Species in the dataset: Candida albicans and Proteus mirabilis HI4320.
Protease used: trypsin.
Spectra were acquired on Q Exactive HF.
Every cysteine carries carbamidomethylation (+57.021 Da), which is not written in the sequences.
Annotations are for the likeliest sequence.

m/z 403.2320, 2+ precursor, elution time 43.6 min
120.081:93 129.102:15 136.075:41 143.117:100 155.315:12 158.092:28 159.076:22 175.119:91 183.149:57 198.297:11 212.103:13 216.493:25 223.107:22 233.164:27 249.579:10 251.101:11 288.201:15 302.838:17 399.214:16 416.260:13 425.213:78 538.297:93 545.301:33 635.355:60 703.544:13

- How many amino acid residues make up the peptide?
  The peptide has 7 residues.

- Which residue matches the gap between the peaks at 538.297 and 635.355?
  Taking the difference yields 97.058, in agreement with proline (P), residue mass 97.053.

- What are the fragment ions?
  136.08: immonium Y
143.12: a_2
158.09: y_1-NH3
175.12: y_1
223.11: internal SY-CO
251.10: internal SY
425.21: y_3
538.30: y_4
635.36: y_5

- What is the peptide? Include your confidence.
  GLPLSYR (prob. 95%)

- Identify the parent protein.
  Catalase (katA, P42321, Proteus mirabilis), residues 183 to 189.

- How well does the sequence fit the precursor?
  The theoretical m/z is 403.2320, which gives an error of +0.1 ppm.

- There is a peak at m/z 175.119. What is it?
  What appears at m/z 175.119 is y_1, namely the last residue (R), charge 1+.